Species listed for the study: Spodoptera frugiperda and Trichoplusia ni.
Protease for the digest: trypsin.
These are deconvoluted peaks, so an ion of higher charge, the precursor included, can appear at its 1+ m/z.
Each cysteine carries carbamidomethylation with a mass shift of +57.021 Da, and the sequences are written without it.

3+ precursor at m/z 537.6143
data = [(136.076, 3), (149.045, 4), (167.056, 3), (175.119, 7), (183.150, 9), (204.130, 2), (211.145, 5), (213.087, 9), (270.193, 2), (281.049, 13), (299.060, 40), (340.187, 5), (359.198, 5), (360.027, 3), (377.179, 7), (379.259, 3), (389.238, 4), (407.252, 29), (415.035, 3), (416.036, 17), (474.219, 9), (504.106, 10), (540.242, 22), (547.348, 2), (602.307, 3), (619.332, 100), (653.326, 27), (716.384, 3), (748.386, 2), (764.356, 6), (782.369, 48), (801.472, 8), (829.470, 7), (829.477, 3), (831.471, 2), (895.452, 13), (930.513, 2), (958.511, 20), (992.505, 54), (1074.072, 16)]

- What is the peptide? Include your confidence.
  RLHPDPLELYSDR 0.99

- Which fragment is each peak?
  136.076: imm Y
175.119: y(1)
183.150: int PL-CO
204.130: b(3) 2+
211.145: int PL
213.087: int PD
270.193: b(2)
340.187: int PLE
377.179: y(3)
379.259: a(3)
389.238: b(3)-H2O
407.252: b(3)
540.242: y(4)
602.307: b(5)-NH3
619.332: b(5)
653.326: y(5)
716.384: b(6)
764.356: y(6)-H2O
782.369: y(6)
801.472: a(7)
829.470: b(7)
895.452: y(7)
930.513: a(8)
958.511: b(8)
992.505: y(8)

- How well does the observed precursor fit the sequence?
  The m/z calculates to 537.6144, so the error is -0.1 ppm.

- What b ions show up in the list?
  b2, b3, b5, b6, b7 and b8.